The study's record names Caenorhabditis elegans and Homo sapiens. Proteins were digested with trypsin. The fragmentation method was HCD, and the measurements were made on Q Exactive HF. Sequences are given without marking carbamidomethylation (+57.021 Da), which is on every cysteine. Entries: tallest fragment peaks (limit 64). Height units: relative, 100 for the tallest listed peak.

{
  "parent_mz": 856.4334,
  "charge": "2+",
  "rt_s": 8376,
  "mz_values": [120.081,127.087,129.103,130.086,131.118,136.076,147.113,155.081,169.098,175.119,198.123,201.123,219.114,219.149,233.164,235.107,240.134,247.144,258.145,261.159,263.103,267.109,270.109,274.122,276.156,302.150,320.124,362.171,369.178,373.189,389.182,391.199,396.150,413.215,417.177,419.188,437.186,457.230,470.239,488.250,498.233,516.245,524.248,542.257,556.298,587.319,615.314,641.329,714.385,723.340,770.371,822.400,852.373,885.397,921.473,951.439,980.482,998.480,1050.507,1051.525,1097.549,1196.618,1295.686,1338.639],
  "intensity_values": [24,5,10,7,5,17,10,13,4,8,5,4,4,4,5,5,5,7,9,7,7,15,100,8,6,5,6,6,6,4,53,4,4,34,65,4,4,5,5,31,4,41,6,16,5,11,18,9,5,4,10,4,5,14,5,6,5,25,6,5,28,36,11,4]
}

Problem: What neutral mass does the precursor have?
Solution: The value is 1710.852 Da, the product of (m/z − 1.00728) and 2.

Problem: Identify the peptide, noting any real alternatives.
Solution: PGDFVVVLDEVEHEK 0.99

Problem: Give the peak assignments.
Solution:
120.081: immonium F
127.087: a2
129.103: y1-H2O
130.086: y1-NH3
147.113: y1
155.081: b2
219.149: FV-CO internal
235.107: DF-CO internal
247.144: FV internal
258.145: y2-H2O
263.103: DF internal
267.109: EH internal
270.109: b3
276.156: y2
320.124: GDF internal
362.171: DFV internal
389.182: a4
396.150: EHE internal
413.215: y3
417.177: b4
457.230: VLDE internal
488.250: a5
498.233: b5-H2O
516.245: b5
524.248: y4-H2O
542.257: y4
587.319: a6
615.314: b6
641.329: y5
714.385: b7
770.371: y6
885.397: y7
998.480: y8
1097.549: y9
1196.618: y10
1295.686: y11

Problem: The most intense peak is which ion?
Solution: Ion b3 is the peak at m/z 270.109: the first 3 residues (PGD), charge 1+.